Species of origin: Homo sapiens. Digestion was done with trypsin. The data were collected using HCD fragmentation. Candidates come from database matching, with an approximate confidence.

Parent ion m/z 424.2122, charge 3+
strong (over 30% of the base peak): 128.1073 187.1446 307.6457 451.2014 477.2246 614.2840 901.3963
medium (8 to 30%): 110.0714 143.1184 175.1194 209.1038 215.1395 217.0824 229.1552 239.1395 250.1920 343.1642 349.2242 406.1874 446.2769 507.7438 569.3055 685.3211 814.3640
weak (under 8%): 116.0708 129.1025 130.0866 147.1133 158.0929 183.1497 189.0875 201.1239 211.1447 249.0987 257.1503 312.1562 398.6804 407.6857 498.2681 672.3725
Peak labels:
175.1194 → y_1
406.1874 → y_3
477.2246 → y_4
614.2840 → y_5
307.6457 → y_5^2+
685.3211 → y_6
343.1642 → y_6^2+
814.3640 → y_7
407.6857 → y_7^2+
901.3963 → y_8
451.2014 → y_8^2+
507.7438 → y_9^2+
257.1503 → b_2
158.0929 → y_1-NH3
398.6804 → y_7-H2O^2+
239.1395 → b_2-H2O
128.1073 → a_1
229.1552 → a_2
187.1446 → internal TL-CO
189.0875 → internal SE-CO
201.1239 → internal LS
209.1038 → internal AH
215.1395 → internal TL
217.0824 → internal SE
110.0714 → imm. H
Peptide: (+42.01)-LTLSEAHAAC(+57.02)R (99%)
Modifications: acetylation on the N-terminus and carbamidomethylation on C10; Error: +0.9 ppm; Share of listed intensity explained: 82%; Protein: Hyaluronan and proteoglycan link protein 2 (HAPLN2, Q9GZV7); Protein's organism: Homo sapiens; Measured neutral mass: 1269.615 Da